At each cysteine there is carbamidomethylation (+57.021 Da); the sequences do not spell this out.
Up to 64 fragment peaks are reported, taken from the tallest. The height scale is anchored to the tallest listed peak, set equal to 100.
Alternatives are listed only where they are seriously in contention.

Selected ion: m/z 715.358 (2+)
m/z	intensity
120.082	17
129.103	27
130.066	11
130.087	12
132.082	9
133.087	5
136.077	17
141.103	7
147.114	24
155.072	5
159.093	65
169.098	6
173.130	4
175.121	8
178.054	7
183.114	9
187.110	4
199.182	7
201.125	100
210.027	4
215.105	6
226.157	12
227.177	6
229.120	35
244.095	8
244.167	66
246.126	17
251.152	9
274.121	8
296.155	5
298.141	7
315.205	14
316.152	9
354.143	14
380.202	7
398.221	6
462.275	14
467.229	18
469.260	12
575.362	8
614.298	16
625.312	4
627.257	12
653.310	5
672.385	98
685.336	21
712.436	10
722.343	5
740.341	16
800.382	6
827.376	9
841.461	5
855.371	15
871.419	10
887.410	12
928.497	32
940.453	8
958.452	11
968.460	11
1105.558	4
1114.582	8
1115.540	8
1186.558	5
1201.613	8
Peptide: DLSWSEHLFAPK
Conf.: 0.99
Close rivals: -
PTMs: none | Molecular formula: C67H96N16O19 | Matched intensity: 62% | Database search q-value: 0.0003 | Taxon: Homo sapiens | Precursor neutral mass: 1428.701 Da | Order not shown by the fragments: D1-L2, E6-H7
Peaks accounted for: 147.114 -> y(1)+; 244.167 -> y(2)+; 315.205 -> y(3)+; 462.275 -> y(4)+; 575.362 -> y(5)+; 841.461 -> y(7)+; 928.497 -> y(8)+; 1114.582 -> y(9)+; 1201.613 -> y(10)+; 229.120 -> b(2)+; 316.152 -> b(3)+; 855.371 -> b(7)+; 968.460 -> b(8)+; 1186.558 -> b(10)+; 129.103 -> y(1)-H2O+; 130.087 -> y(1)-NH3+; 226.157 -> y(2)-H2O+; 298.141 -> b(3)-H2O+; 201.125 -> a(2)+; 827.376 -> a(7)+; 141.103 -> int(AP-CO); 169.098 -> int(AP); 246.126 -> int(SW-CO); 251.152 -> int(HL); 274.121 -> int(SW); 354.143 -> int(SEH); 398.221 -> int(HLF); 467.229 -> int(SEHL); 469.260 -> int(HLFA); 120.082 -> imm(F); 159.093 -> imm(W)

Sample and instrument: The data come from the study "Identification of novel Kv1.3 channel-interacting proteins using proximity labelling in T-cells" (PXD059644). Organism(s): Homo sapiens. The sample: strain: Jurkat clone E6-1; material: cells; medium: RPMI-1640 with 10% FBS. Digest: trypsin. What were the spectra measured on? Q Exactive. Note that fragments of known charge are reported as if singly charged.